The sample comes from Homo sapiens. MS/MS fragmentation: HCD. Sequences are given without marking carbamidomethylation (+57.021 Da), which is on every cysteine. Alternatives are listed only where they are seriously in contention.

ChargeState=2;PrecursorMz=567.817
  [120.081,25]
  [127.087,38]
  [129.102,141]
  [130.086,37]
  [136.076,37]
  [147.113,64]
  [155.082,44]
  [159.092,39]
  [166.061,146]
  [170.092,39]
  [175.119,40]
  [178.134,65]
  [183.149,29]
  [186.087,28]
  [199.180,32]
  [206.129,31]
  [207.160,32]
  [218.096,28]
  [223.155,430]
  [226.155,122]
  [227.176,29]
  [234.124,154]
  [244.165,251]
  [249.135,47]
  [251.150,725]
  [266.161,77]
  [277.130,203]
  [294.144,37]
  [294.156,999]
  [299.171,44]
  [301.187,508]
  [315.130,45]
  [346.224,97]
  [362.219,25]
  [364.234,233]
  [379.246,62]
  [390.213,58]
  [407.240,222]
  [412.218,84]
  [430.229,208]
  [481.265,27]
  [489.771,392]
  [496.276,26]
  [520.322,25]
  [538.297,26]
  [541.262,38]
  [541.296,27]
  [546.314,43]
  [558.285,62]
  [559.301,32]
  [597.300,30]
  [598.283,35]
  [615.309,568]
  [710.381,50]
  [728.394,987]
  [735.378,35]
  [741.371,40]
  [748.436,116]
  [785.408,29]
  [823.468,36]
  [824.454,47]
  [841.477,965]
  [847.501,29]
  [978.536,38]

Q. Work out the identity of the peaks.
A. 127.09 = internal GP-CO, 129.10 = a1, 130.09 = y1-NH3, 147.11 = y1, 155.08 = internal GP, 186.09 = internal GQ, 199.18 = internal LL-CO, 223.16 = internal HL-CO, 226.16 = y2-H2O, 227.18 = internal LL, 244.17 = y2, 251.15 = internal HL, 266.16 = a2, 294.16 = b2, 299.17 = internal LGQ, 301.19 = y3, 315.13 = internal GQE, 364.23 = internal HLL, 379.25 = a3, 407.24 = b3, 412.22 = y4-H2O, 430.23 = y4, 489.77 = y9^2, 520.32 = b4, 541.26 = y5-NH3, 558.29 = y5, 559.30 = parent-NH3^2, 597.30 = y6-H2O, 598.28 = y6-NH3, 615.31 = y6, 710.38 = y7-H2O, 728.39 = y7, 823.47 = y8-H2O, 824.45 = y8-NH3, 841.48 = y8, 978.54 = y9

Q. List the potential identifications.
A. [Carbamyl]-LHLLGQEGPK
Estimated probability: 99%
Not ruled out: nothing close

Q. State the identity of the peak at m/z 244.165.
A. m/z 244.165 = y2; the last 2 residues (PK), charge 1+.